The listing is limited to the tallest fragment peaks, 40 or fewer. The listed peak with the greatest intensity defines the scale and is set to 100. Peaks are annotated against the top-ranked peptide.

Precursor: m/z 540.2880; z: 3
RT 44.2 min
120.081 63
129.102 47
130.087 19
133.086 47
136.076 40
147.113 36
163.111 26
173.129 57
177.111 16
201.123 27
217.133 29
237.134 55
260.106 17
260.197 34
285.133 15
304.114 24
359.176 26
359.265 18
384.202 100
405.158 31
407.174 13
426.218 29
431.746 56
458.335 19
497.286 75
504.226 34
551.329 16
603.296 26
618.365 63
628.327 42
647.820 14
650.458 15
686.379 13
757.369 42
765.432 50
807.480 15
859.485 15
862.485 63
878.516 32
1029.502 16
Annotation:
imm. F 120.081
y1-H2O 129.102
y1-NH3 130.087
y1 147.113
b2 237.134
internal C(cam)V 260.106
y2 260.197
internal HF 285.133
internal C(cam)VV 359.176
y3 359.265
b3 384.202
internal PFC(cam) 405.158
internal FC(cam)V 407.174
y7 2+ 431.746
y4 458.335
b4 497.286
internal PFC(cam)V 504.226
internal PFC(cam)VV 603.296
y5 618.365
b5 628.327
b6 757.369
y6 765.432
y7 862.485
Putative IDs:
1. VHFLMEPFC(cam)VVLK: high, 99%
Modifications: carbamidomethylation on C9 | Calculated mass: 1617.8411 Da | Precursor mass error: +0.6 ppm | Order not shown by the fragments: V1-H2

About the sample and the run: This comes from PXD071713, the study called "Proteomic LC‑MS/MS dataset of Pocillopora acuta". The biological source of the sample is Pocillopora acuta. The sample: material: whole larvae (pool of 10); time: stage 4 settler. The digesting enzyme was trypsin. How were the spectra acquired? On Q Exactive HF, using HCD.